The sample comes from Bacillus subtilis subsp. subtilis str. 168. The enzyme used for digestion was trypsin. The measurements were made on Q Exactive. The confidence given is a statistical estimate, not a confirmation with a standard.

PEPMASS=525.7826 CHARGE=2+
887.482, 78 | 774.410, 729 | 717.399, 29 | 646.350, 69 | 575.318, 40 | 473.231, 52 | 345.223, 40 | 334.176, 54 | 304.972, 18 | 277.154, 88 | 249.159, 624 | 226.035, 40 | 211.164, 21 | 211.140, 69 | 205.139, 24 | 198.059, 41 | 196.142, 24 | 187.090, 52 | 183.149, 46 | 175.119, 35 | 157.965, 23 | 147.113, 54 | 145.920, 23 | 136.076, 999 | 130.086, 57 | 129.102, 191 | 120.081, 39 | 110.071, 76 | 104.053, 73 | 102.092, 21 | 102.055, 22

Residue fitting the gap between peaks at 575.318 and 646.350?
The gap amounts to 71.032; the matching residue is alanine (A) at residue mass 71.037.

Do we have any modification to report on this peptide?
Nope.

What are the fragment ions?
y(1) +R (175.119) | y(3) +IG (345.223) | y(5) +TE (575.318) | y(6) +A (646.350) | y(8) +GA (774.410) | b(2) +YL (277.154) | b(3) +G (334.176) | a(2) (249.159) | imm E (102.055) | imm Y (136.076)

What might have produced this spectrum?
YLGAATEIGR
P(correct): 99%

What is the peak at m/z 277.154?
The peak at m/z 277.154 is assigned to b(2), which represents the first 2 residues (YL), charge 1+.

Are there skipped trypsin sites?
None were missed.

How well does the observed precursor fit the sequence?
Error +0.1 ppm vs. calculated m/z 525.7826.

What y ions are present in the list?
y1, y3, y5, y6 and y8.